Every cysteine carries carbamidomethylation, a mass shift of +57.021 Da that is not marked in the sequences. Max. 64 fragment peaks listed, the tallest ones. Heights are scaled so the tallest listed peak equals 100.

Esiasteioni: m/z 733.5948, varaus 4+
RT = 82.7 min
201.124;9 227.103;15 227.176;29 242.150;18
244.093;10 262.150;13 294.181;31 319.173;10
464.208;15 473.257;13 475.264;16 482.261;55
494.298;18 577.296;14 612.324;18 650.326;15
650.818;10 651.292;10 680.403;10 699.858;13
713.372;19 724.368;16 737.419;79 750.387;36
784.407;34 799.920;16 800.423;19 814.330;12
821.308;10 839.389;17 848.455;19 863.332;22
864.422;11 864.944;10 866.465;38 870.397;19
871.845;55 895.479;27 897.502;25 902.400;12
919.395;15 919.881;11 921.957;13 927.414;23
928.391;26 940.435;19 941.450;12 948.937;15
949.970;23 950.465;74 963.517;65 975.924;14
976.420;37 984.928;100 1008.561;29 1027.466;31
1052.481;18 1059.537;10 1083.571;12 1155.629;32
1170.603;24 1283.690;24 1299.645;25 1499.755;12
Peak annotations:
y7: 737.419
y9: 963.517
y9^2: 482.261
y8: 866.465
y2: 294.181
b2: 227.176
y8-18: 848.455
y4: 494.298
y19^2: 1052.481
y9-18^2: 473.257
y6: 680.403
Leading candidate: ILTANEGEPLNYVSAENDPEGSVSIFK + a calcium ion in place of two protons (+37.947 Da) (site open)
Certainty: 40%
Observed mass: 2930.350 Da

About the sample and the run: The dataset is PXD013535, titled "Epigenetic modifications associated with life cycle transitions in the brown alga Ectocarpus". The sample was taken from Ectocarpus siliculosus. Recorded for this sample: strain: Ec32; material: histones from isolated nuclei; extract: acid-extracted histones, SDS-PAGE gel band, protease digest. The protease here was trypsin. Setup: Q Exactive HF-X, HCD.